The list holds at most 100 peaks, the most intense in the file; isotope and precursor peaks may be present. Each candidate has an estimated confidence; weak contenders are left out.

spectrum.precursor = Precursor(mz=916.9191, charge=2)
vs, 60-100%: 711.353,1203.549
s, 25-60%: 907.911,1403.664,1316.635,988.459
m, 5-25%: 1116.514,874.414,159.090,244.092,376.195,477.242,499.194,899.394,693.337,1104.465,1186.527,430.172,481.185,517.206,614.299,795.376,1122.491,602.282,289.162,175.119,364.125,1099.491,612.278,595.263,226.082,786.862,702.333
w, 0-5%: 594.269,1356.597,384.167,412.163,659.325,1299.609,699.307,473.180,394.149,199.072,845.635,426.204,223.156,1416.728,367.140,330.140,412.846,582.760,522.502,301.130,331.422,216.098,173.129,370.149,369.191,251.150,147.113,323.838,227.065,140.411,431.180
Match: ENWSLSQNYPHTSNR
Confidence in the match: 99%
Modified residues: none; Molecular formula: C78H113N25O27; Precursor error: -0.1 ppm; Matched intensity: 87%; Cleavages seen: 13 of 14; Source protein: Polyadenylation and cleavage factor homolog 4 (PCFS4, Q0WPF2); Residues: 411-425; Species: Arabidopsis thaliana; Precursor neutral mass: 1831.824 Da
Ions assigned: {"159.090": "immonium W", "175.119": "y1", "216.098": "a2", "226.082": "b2-H2O", "227.065": "b2-NH3", "244.092": "b2", "289.162": "y2", "301.130": "int. NW", "330.140": "int. SQN", "376.195": "y3", "412.163": "b3-H2O", "430.172": "b3", "477.242": "y4", "499.194": "b4-H2O", "517.206": "b4", "602.282": "y10²⁺", "612.278": "b5-H2O", "614.299": "y5", "693.337": "y6-H2O", "699.307": "b6-H2O", "702.333": "y12²⁺", "711.353": "y6", "786.862": "y13-NH3²⁺", "795.376": "y13²⁺", "874.414": "y7", "907.911": "precursor-H2O²⁺", "988.459": "y8", "1099.491": "y9-NH3", "1104.465": "b9-H2O", "1116.514": "y9", "1122.491": "b9", "1186.527": "y10-NH3", "1203.549": "y10", "1299.609": "y11-NH3", "1316.635": "y11", "1356.597": "b11", "1403.664": "y12"}

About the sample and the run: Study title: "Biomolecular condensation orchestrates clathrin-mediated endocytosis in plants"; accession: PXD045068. Sample: Arabidopsis thaliana. Conditions of this sample: strain: PSB-D; material: cell suspension culture. The sample was digested using trypsin. The mass spectrometer used for acquisition was Q Exactive.